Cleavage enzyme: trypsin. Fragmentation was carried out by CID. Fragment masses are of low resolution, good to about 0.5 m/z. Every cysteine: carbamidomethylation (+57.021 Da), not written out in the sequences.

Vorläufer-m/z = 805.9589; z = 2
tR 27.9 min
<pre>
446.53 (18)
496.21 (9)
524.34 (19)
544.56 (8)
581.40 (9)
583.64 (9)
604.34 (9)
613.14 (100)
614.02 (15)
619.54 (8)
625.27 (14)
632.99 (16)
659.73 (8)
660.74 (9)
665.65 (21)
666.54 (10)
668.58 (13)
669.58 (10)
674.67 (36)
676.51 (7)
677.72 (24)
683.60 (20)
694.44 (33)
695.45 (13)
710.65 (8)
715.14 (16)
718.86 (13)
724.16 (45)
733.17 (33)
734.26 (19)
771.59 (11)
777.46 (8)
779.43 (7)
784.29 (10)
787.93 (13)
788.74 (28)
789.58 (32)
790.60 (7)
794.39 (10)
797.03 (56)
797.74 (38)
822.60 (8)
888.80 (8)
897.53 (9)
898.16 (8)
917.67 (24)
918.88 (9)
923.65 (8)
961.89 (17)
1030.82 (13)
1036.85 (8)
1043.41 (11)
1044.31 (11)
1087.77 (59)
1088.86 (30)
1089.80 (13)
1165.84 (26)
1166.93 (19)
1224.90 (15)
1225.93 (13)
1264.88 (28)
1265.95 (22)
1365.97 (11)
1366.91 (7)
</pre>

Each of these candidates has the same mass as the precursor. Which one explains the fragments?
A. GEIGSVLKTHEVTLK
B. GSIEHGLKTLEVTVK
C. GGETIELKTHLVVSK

B = GSIEHGLKTLEVTVK. Matched b and y ions by option: 4 for A, 24 for B and 2 for C.

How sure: 0.99
Peak labels:
446.53	y4
524.34	b5
544.56	y10²⁺
581.40	b6
613.14	y11²⁺
676.51	b7-H2O
677.72	y12²⁺
683.60	b13²⁺
694.44	b7
695.45	b7 iso1
733.17	b14²⁺
771.59	y7-H2O
789.58	y7
790.60	y7 iso1
797.03	parent-H2O²⁺
822.60	b8
917.67	y8
923.65	b9
1030.82	y9
1036.85	b10
1087.77	y10
1088.86	y10 iso1
1165.84	b11
1166.93	b11 iso1
1224.90	y11
1225.93	y11 iso1
1264.88	b12
1265.95	b12 iso1
1365.97	b13
1366.91	b13 iso1